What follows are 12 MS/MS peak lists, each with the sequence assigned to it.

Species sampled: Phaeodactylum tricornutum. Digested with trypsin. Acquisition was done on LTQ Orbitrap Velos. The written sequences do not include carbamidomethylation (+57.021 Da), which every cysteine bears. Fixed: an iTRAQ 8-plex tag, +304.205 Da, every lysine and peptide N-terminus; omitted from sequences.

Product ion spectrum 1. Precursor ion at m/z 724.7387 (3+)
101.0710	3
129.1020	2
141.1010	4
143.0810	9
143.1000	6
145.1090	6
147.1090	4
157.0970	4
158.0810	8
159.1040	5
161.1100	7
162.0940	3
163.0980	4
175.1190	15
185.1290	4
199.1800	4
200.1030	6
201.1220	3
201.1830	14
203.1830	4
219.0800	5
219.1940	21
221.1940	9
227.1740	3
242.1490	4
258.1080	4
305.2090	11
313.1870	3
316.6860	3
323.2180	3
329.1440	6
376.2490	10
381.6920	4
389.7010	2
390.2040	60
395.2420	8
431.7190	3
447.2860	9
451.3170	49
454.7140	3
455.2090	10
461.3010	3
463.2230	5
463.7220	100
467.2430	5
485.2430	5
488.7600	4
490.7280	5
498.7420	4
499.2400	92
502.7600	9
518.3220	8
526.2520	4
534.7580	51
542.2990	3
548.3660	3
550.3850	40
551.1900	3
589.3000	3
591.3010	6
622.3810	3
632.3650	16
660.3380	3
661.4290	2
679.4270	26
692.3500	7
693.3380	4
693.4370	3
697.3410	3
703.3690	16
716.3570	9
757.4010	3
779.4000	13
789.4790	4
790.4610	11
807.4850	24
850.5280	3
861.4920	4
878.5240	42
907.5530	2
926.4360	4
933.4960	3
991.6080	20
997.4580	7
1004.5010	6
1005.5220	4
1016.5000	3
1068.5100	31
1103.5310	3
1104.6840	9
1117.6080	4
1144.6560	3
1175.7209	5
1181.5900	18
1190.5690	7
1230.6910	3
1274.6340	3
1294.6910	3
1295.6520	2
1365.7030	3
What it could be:
#1 AAANM(+15.99)M(+15.99)AALLAQEVK - firm, 99%
Monoisotopic mass: 2171.1904 Da
Intensity explained: 36%
Backbone bonds with an ion: 14 of 14
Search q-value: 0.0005
Protein: Short-chain dehydrogenase (PTTT1_LOCUS43901, A0A8J9SCX4)
Fragment ions: 451.3170 = y1 +K | 550.3850 = y2 +V | 679.4270 = y3 +E | 807.4850 = y4 +Q | 878.5240 = y5 +A | 991.6080 = y6 +L | 1104.6840 = y7 +L | 1175.7209 = y8 +A | 376.2490 = b1 +A | 447.2860 = b2 +A | 518.3220 = b3 +A | 632.3650 = b4 +N | 779.4000 = b5 +M(+15.99) | 926.4360 = b6 +M(+15.99) | 1068.5100 = b8 +AA | 1181.5900 = b9 +L | 1365.7030 = b11 +LA | 789.4790 = y4-H2O | 790.4610 = y4-NH3 | 395.2420 = y4-H2O++ | 861.4920 = y5-NH3 | 313.1870 = int LAQ | 329.1440 = int AQE | 101.0710 = immonium Q | 305.2090 = whole tag

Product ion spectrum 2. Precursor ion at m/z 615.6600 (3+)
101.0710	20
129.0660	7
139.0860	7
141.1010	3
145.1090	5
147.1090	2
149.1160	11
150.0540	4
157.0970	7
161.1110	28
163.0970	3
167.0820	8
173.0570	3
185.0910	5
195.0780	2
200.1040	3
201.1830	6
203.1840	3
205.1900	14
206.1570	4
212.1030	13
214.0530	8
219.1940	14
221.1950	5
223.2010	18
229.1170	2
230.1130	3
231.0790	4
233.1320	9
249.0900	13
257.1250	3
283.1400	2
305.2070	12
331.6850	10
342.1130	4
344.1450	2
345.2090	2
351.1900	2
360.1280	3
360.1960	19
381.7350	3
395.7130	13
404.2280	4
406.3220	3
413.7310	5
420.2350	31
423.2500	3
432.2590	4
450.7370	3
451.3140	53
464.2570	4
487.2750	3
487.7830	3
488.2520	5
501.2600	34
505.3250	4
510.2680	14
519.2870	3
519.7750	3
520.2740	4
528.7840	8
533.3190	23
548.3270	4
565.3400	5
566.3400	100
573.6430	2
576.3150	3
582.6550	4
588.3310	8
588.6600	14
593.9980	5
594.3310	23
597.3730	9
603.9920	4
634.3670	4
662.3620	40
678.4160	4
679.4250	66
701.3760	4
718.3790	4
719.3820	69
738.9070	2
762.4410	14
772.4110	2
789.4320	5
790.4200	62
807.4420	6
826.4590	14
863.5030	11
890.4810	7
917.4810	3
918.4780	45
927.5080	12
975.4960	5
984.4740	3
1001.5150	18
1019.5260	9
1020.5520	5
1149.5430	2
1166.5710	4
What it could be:
#1 DLEGAQTM(+15.99)IDK - good, 90%
Monoisotopic mass: 1843.9811 Da
Intensity explained: 62%
Backbone bonds with an ion: 10 of 10
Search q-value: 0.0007
Protein: Plant heme peroxidase family profile domain-containing protein (PTTT1_LOCUS40768, A0A8J9TAI0)
Fragment ions: 451.3140 = y1 +K | 566.3400 = y2 +D | 679.4250 = y3 +I | 826.4590 = y4 +M(+15.99) | 413.7310 = y4++ | 927.5080 = y5 +T | 464.2570 = y5++ | 420.2350 = b1 +D | 533.3190 = b2 +L | 662.3620 = b3 +E | 719.3820 = b4 +G | 790.4200 = b5 +A | 918.4780 = b6 +Q | 1019.5260 = b7 +T | 548.3270 = y2-H2O | 381.7350 = y4-CH4SO++ | 863.5030 = y5-CH4SO | 432.2590 = y5-CH4SO++ | 519.7750 = y6-NH3++ | 701.3760 = b4-H2O | 772.4110 = b5-H2O | 1001.5150 = b7-H2O | 1149.5430 = b8-NH3 | 505.3250 = a2 | 634.3670 = a3 | 890.4810 = a6 | 594.3310 = precursor-CH4SO+++ | 129.0660 = int GA | 212.1030 = int QT-H2O | 229.1170 = int ID | 230.1130 = int QT | 231.0790 = int TM(+15.99)-H2O | 249.0900 = int TM(+15.99) | 257.1250 = int GAQ | 101.0710 = immonium Q | 520.2740 = y6-NH3++ isotope

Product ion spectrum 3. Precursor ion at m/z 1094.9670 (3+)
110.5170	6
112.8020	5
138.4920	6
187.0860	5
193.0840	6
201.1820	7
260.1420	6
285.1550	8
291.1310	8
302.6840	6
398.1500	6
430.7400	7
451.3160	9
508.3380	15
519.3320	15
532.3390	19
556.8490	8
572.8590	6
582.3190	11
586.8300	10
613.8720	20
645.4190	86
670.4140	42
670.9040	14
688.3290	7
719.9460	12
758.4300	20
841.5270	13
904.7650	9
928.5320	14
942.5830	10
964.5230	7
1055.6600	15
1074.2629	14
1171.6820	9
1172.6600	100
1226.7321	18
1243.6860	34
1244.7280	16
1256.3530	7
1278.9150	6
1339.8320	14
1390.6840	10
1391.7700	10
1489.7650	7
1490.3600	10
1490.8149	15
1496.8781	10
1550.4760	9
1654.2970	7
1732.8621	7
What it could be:
#1 NLIPVTLGNIVGGAVAVM(+15.99)APFGLSYGK - good, 90%
Monoisotopic mass: 3281.8671 Da
Intensity explained: 54%
Backbone bonds with an ion: 14 of 26
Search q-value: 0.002
Protein: Uncharacterized protein (PTTT1_LOCUS9680, A0A8J9SXW6)
Fragment ions: 451.3160 = y1 +K | 508.3380 = y2 +G | 758.4300 = y4 +SY | 928.5320 = y6 +GL | 1172.6600 = y8 +PF | 586.8300 = y8++ | 1243.6860 = y9 +A | 1489.7650 = y11 +VM(+15.99) | 532.3390 = b2 +NL | 645.4190 = b3 +I | 841.5270 = b5 +PV | 942.5830 = b6 +T | 1055.6600 = b7 +L | 1226.7321 = b9 +GN | 1339.8320 = b10 +I | 285.1550 = int LGN | 582.3190 = int PVTLGN

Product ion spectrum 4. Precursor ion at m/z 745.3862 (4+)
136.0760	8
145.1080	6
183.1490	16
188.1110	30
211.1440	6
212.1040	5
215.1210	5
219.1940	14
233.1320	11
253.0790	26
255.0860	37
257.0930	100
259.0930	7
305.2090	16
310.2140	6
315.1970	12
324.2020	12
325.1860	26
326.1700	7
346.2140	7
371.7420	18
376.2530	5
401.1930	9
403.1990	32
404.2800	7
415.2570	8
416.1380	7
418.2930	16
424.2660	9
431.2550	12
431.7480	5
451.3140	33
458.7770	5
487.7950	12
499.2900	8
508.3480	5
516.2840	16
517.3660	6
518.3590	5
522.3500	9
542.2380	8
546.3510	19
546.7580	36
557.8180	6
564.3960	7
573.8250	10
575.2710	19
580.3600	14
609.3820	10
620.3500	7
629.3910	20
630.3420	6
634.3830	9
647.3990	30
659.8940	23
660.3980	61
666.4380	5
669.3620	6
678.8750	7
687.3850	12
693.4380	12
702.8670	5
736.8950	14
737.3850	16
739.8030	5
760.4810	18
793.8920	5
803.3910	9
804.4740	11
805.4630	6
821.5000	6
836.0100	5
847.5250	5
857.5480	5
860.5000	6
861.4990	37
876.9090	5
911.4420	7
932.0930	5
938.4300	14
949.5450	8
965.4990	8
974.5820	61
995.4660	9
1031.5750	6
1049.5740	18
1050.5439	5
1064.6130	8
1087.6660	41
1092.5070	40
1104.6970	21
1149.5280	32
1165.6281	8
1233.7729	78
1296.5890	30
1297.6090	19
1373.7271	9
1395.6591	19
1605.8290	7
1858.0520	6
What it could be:
#1 AAVTLSSDPINPIVFGPGPNEEFFR - good, 90%
Monoisotopic mass: 2977.5492 Da
Intensity explained: 27%
Backbone bonds with an ion: 13 of 24
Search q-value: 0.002
Protein: Uncharacterized protein (PHATRDRAFT_44488, B7FUA4)
Fragment ions: 938.4300 = y7 | 995.4660 = y8 +G | 1092.5070 = y9 +P | 546.7580 = y9++ | 1149.5280 = y10 +G | 575.2710 = y10++ | 1296.5890 = y11 +F | 1395.6591 = y12 +V | 1605.8290 = y14 +PI | 803.3910 = y14++ | 965.4990 = y17++ +PIN | 376.2530 = b1 +A | 546.3510 = b3 +AV | 647.3990 = b4 +T | 760.4810 = b5 +L | 847.5250 = b6 +S | 1049.5740 = b8 +SD | 629.3910 = b4-H2O | 1031.5750 = b8-H2O | 518.3590 = a3 | 212.1040 = int GPG | 310.2140 = int PIV | 325.1860 = int PIN | 326.1700 = int DPI | 305.2090 = whole tag

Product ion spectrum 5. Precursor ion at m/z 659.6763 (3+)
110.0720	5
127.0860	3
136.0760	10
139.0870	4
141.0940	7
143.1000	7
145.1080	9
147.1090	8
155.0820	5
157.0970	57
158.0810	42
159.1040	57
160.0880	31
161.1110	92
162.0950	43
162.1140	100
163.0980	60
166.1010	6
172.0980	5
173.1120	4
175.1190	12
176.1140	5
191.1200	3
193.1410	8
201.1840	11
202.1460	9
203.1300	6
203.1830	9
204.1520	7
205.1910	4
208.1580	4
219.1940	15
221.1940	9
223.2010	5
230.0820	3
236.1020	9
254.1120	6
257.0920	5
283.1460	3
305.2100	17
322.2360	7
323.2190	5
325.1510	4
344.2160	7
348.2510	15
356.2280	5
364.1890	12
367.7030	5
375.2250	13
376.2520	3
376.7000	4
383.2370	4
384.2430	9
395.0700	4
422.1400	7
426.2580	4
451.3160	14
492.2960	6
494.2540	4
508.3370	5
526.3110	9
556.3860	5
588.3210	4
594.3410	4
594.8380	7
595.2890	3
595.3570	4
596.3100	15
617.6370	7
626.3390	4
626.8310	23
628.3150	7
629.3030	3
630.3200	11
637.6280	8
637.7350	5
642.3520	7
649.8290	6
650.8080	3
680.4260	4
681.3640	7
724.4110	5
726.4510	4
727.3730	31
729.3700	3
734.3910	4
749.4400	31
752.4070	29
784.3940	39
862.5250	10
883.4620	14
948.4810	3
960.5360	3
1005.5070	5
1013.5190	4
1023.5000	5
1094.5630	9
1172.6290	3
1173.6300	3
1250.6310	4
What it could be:
#1 TSTSAPSSAVGPPSEAAR - good, 90%
Monoisotopic mass: 1976.0118 Da
Intensity explained: 16%
Backbone bonds with an ion: 7 of 17
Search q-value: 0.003
Protein: Arf-GAP domain-containing protein (PHATRDRAFT_21791, B7G4D3)
Fragment ions: 175.1190 = y1 +R | 630.3200 = y6 | 727.3730 = y7 +P | 364.1890 = y7++ | 784.3940 = y8 +G | 883.4620 = y9 +V | 594.3410 = b3 +TST | 752.4070 = b5 +SA | 1094.5630 = b9 | 734.3910 = b5-H2O | 1005.5070 = b8-H2O | 724.4110 = a5 | 305.2100 = whole tag

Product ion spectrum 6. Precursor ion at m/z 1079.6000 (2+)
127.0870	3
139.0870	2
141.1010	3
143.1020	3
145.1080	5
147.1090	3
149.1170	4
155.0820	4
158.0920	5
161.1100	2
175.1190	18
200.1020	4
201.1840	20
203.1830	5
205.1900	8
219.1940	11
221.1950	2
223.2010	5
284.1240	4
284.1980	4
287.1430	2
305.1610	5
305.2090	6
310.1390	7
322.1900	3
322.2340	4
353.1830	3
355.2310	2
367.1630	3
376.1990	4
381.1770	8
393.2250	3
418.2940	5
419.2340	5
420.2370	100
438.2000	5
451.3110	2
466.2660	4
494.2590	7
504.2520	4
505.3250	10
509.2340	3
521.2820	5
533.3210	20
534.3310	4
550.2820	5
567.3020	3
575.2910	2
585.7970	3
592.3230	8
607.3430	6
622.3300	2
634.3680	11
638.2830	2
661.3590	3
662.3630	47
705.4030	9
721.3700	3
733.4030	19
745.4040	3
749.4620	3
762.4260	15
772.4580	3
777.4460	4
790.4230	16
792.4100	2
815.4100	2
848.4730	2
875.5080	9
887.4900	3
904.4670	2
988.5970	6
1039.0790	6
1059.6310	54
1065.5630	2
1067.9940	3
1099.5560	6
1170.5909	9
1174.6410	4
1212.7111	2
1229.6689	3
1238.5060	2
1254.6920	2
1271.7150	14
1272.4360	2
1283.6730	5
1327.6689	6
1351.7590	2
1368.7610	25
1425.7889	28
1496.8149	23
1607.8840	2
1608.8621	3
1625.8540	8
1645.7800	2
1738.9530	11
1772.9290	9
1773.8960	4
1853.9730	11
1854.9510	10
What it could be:
#1 DLEAGPPDAILGIAQAFR - firm, 99%
Monoisotopic mass: 2157.1737 Da
Intensity explained: 72%
Backbone bonds with an ion: 17 of 17
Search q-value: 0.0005
Protein: aspartate transaminase (AAT_1, B7G9Y7)
Fragment ions: 175.1190 = y1 +R | 322.1900 = y2 +F | 393.2250 = y3 +A | 521.2820 = y4 +Q | 592.3230 = y5 +A | 705.4030 = y6 +I | 762.4260 = y7 +G | 875.5080 = y8 +L | 988.5970 = y9 +I | 1059.6310 = y10 +A | 1174.6410 = y11 +D | 1271.7150 = y12 +P | 1368.7610 = y13 +P | 1425.7889 = y14 +G | 1496.8149 = y15 +A | 1625.8540 = y16 +E | 1738.9530 = y17 +L | 420.2370 = b1 +D | 533.3210 = b2 +L | 662.3630 = b3 +E | 733.4030 = b4 +A | 790.4230 = b5 +G | 887.4900 = b6 +P | 1099.5560 = b8 +PD | 1170.5909 = b9 +A | 1283.6730 = b10 +I | 158.0920 = y1-NH3 | 305.1610 = y2-NH3 | 376.1990 = y3-NH3 | 504.2520 = y4-NH3 | 575.2910 = y5-NH3 | 745.4040 = y7-NH3 | 1254.6920 = y12-NH3 | 1351.7590 = y13-NH3 | 1608.8621 = y16-NH3 | 505.3250 = a2 | 634.3680 = a3 | 127.0870 = int GP-CO | 155.0820 = int GP | 200.1020 = int AQ | 284.1240 = int PDA | 284.1980 = int ILG | 310.1390 = int PPD | 355.2310 = int AILG | 367.1630 = int GPPD | 381.1770 = int PPDA | 494.2590 = int PPDAI | 607.3430 = int PPDAIL

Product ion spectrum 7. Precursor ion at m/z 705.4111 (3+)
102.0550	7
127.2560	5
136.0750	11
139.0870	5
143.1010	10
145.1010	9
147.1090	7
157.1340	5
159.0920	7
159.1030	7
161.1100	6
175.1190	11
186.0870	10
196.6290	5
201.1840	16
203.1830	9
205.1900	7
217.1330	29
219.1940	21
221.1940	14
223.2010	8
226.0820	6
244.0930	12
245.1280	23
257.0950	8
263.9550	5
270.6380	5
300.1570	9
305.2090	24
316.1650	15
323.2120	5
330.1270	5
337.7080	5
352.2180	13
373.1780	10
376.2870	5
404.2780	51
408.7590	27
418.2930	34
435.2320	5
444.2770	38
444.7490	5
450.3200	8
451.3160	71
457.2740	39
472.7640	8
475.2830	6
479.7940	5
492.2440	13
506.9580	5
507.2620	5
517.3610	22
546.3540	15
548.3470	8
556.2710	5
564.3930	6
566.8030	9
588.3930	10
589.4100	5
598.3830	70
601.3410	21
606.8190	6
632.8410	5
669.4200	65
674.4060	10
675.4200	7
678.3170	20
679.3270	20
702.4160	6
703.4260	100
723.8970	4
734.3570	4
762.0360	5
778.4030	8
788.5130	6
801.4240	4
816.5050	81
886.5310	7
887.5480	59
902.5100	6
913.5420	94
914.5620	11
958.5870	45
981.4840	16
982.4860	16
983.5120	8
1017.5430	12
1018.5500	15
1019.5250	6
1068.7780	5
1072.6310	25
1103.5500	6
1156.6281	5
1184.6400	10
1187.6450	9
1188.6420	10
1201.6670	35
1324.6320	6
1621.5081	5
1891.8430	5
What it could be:
#1 VLADLAANEPFAFK - firm, 99%
Monoisotopic mass: 2113.2033 Da
Intensity explained: 57%
Backbone bonds with an ion: 12 of 13
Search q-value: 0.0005
Protein: 50S ribosomal protein L20 (PTTT1_LOCUS34632, A0A8J9TRZ8)
Fragment ions: 451.3160 = y1 +K | 598.3830 = y2 +F | 669.4200 = y3 +A | 913.5420 = y5 +PF | 457.2740 = y5++ | 1156.6281 = y7 +NE | 404.2780 = b1 +V | 517.3610 = b2 +L | 588.3930 = b3 +A | 703.4260 = b4 +D | 816.5050 = b5 +L | 887.5480 = b6 +A | 958.5870 = b7 +A | 1072.6310 = b8 +N | 1201.6670 = b9 +E | 1184.6400 = b9-NH3 | 376.2870 = a1 | 788.5130 = a5 | 186.0870 = int AN | 217.1330 = int PF-CO | 226.0820 = int NE-H2O | 244.0930 = int NE | 245.1280 = int PF | 316.1650 = int PFA | 102.0550 = immonium E | 305.2090 = whole tag

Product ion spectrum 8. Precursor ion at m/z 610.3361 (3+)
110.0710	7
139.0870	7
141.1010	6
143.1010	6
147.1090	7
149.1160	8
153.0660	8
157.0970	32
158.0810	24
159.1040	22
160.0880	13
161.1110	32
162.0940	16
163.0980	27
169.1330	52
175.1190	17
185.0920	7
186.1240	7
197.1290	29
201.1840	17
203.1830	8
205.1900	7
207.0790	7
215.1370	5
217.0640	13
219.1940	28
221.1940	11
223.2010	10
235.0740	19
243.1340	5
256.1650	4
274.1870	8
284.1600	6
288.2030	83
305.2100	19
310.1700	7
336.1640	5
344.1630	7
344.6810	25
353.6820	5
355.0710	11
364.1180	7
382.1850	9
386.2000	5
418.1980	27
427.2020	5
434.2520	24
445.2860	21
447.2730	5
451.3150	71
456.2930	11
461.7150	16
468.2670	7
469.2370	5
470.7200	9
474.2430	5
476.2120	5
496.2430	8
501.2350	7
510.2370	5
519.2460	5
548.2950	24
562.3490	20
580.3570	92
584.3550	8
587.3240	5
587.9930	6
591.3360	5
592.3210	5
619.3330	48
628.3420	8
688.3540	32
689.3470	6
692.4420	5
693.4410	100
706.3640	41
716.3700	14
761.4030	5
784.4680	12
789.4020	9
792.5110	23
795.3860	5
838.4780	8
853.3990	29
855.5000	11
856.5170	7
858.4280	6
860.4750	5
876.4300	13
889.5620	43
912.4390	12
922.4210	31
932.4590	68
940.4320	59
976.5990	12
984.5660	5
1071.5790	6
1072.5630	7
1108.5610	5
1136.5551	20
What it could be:
#1 ENASM(+15.99)SPVIEK - firm, 99%
Monoisotopic mass: 1827.9862 Da
Intensity explained: 54%
Backbone bonds with an ion: 10 of 10
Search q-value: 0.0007
Protein: Heat shock protein Hsp90 (HSP90, B7GEF7)
Fragment ions: 451.3150 = y1 +K | 580.3570 = y2 +E | 693.4410 = y3 +I | 792.5110 = y4 +V | 889.5620 = y5 +P | 445.2860 = y5++ | 976.5990 = y6 +S | 434.2520 = b1 +E | 548.2950 = b2 +N | 619.3330 = b3 +A | 706.3640 = b4 +S | 853.3990 = b5 +M(+15.99) | 940.4320 = b6 +S | 1136.5551 = b8 +PV | 562.3490 = y2-H2O | 688.3540 = b4-H2O | 789.4020 = b5-CH4SO | 876.4300 = b6-CH4SO | 922.4210 = b6-H2O | 591.3360 = a3 | 912.4390 = a6 | 1108.5610 = a8 | 157.0970 = int SP-CO | 169.1330 = int PV-CO | 185.0920 = int SP | 197.1290 = int PV | 207.0790 = int SM(+15.99)-CO | 215.1370 = int IE-CO | 217.0640 = int SM(+15.99)-H2O | 235.0740 = int SM(+15.99) | 243.1340 = int IE | 284.1600 = int SPV | 305.2100 = whole tag

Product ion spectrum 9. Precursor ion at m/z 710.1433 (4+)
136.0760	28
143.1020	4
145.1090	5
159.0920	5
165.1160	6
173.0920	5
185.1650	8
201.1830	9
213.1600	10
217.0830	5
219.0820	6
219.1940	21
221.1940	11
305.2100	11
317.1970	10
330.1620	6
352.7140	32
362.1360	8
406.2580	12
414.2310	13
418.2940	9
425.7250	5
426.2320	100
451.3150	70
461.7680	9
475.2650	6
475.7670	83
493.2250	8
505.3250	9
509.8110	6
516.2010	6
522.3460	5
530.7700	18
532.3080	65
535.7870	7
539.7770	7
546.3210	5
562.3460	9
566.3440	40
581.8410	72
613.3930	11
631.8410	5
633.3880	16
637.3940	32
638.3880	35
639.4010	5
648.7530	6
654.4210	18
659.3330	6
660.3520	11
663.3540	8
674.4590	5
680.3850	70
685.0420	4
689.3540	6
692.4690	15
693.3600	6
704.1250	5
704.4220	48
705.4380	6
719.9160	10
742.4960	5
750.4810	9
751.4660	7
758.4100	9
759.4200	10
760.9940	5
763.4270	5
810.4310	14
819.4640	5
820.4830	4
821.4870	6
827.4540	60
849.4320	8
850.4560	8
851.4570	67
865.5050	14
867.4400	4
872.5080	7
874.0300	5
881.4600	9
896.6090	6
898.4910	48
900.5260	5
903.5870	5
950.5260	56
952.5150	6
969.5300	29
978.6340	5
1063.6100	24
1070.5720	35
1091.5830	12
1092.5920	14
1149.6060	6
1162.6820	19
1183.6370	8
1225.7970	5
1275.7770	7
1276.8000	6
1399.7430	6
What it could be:
#1 TVGAAM(+15.99)VLVLYSEITAAFNDK - firm, 99%
Monoisotopic mass: 2836.5506 Da
Intensity explained: 46%
Backbone bonds with an ion: 18 of 20
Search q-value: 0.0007
Protein: ADP/ATP translocase (PTTT1_LOCUS19544, A0A8J9X2W8)
Fragment ions: 451.3150 = y1 +K | 566.3440 = y2 +D | 680.3850 = y3 +N | 827.4540 = y4 +F | 414.2310 = y4++ | 898.4910 = y5 +A | 969.5300 = y6 +A | 1070.5720 = y7 +T | 535.7870 = y7++ | 1399.7430 = y10 +SEI | 406.2580 = b1 +T | 505.3250 = b2 +V | 562.3460 = b3 +G | 633.3880 = b4 +A | 704.4220 = b5 +A | 851.4570 = b6 +M(+15.99) | 950.5260 = b7 +V | 1063.6100 = b8 +L | 1162.6820 = b9 +V | 1275.7770 = b10 +L | 663.3540 = y3-NH3 | 810.4310 = y4-NH3 | 881.4600 = y5-NH3 | 952.5150 = y6-NH3 | 173.0920 = int TA | 185.1650 = int VL-CO | 213.1600 = int VL | 217.0830 = int SE | 493.2250 = int LYSE | 136.0760 = immonium Y | 305.2100 = whole tag

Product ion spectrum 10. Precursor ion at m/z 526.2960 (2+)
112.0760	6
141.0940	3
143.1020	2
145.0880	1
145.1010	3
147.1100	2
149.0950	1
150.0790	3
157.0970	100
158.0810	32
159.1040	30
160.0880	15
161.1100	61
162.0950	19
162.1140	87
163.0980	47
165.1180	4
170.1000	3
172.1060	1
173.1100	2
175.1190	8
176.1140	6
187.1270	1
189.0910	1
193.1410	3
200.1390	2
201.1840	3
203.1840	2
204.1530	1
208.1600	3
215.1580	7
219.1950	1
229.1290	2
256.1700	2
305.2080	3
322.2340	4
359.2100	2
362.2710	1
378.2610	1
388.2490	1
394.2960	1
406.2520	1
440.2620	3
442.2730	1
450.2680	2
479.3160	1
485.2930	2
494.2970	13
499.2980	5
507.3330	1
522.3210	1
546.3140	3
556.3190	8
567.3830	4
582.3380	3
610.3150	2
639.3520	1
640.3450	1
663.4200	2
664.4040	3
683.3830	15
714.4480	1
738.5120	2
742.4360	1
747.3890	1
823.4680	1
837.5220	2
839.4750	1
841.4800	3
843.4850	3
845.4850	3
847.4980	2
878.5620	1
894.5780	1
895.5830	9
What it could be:
#1 TM(+15.99)GPVAR - good, 90%
Monoisotopic mass: 1050.5799 Da
Intensity explained: 6%
Backbone bonds with an ion: 3 of 6
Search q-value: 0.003
Protein: BiP (Q41074)
Fragment ions: 175.1190 = y1 +R | 442.2730 = y4 +PVA | 499.2980 = y5 +G | 610.3150 = b3 +TM(+15.99)G | 229.1290 = y2-NH3 | 582.3380 = y6-CH4SO | 742.4360 = b5-CH4SO | 378.2610 = a1 | 494.2970 = precursor-CH4SO++

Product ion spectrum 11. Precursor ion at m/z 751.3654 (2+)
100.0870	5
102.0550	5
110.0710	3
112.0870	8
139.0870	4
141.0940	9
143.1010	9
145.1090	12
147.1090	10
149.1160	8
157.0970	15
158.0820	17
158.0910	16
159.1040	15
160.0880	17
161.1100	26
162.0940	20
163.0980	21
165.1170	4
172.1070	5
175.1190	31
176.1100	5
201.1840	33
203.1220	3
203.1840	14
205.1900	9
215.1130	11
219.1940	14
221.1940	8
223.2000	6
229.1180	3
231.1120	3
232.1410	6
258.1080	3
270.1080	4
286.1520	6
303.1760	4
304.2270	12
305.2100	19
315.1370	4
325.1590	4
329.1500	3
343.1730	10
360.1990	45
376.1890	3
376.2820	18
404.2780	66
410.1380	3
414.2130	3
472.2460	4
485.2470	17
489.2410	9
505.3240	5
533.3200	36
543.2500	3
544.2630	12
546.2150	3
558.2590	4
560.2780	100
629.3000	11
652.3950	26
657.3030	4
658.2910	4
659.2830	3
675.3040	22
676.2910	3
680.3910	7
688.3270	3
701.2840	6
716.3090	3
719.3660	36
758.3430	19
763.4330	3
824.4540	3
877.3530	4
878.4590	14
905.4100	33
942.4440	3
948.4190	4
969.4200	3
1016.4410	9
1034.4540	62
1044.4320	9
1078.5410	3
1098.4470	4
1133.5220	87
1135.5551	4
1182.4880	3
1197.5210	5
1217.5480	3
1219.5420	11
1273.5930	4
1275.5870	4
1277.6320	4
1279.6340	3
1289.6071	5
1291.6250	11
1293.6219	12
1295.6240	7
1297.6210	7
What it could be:
#1 VEFM(+15.99)DAEGAGR - firm, 99%
Monoisotopic mass: 1500.7185 Da
Intensity explained: 52%
Backbone bonds with an ion: 10 of 10
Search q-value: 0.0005
Protein: 40S ribosomal protein S28 (PTTT1_LOCUS34572, A0A8J9X957)
Fragment ions: 175.1190 = y1 +R | 232.1410 = y2 +G | 303.1760 = y3 +A | 360.1990 = y4 +G | 489.2410 = y5 +E | 560.2780 = y6 +A | 675.3040 = y7 +D | 969.4200 = y9 +FM(+15.99) | 1098.4470 = y10 +E | 404.2780 = b1 +V | 533.3200 = b2 +E | 680.3910 = b3 +F | 942.4440 = b5 +M(+15.99)D | 158.0910 = y1-NH3 | 215.1130 = y2-NH3 | 286.1520 = y3-NH3 | 343.1730 = y4-NH3 | 543.2500 = y6-NH3 | 657.3030 = y7-H2O | 658.2910 = y7-NH3 | 329.1500 = y7-H2O++ | 758.3430 = y8-CH4SO | 905.4100 = y9-CH4SO | 1034.4540 = y10-CH4SO | 763.4330 = b4-CH4SO | 878.4590 = b5-CH4SO | 1078.5410 = b7-CH4SO | 1135.5551 = b8-CH4SO | 376.2820 = a1 | 505.3240 = a2 | 652.3950 = a3 | 719.3660 = precursor-CH4SO++ | 258.1080 = int AEG | 410.1380 = int FM(+15.99)D | 102.0550 = immonium E | 112.0870 = immonium R-NH3 | 305.2100 = whole tag

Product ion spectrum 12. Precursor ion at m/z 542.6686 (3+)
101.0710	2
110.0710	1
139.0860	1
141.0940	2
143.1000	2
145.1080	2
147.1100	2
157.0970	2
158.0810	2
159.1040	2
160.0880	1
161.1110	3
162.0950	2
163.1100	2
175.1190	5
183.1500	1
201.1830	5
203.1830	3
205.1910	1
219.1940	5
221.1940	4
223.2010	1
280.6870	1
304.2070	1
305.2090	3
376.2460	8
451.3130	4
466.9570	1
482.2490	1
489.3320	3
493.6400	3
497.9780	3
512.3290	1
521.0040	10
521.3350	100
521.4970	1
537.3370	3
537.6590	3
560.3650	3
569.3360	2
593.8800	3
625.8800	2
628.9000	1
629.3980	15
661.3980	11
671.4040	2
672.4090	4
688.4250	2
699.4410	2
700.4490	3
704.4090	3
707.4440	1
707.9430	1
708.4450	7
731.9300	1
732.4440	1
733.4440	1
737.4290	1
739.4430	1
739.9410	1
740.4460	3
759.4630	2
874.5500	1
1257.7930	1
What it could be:
#1 ALAQALM(+15.99)KR - good, 90%
Monoisotopic mass: 1624.9908 Da
Intensity explained: 51%
Backbone bonds with an ion: 7 of 8
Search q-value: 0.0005
Protein: Uncharacterized protein (PHATRDRAFT_43658, B7FT11)
Fragment ions: 175.1190 = y1 +R | 304.2070 = y2++ +K | 569.3360 = y7++ | 625.8800 = y8++ +L | 376.2460 = b1 +A | 489.3320 = b2 +L | 560.3650 = b3 +A | 688.4250 = b4 +Q | 759.4630 = b5 +A | 737.4290 = y3-NH3 | 537.3370 = y7-CH4SO++ | 593.8800 = y8-CH4SO++ | 671.4040 = b4-NH3 | 521.3350 = precursor-CH4SO+++ | 101.0710 = immonium Q | 305.2090 = whole tag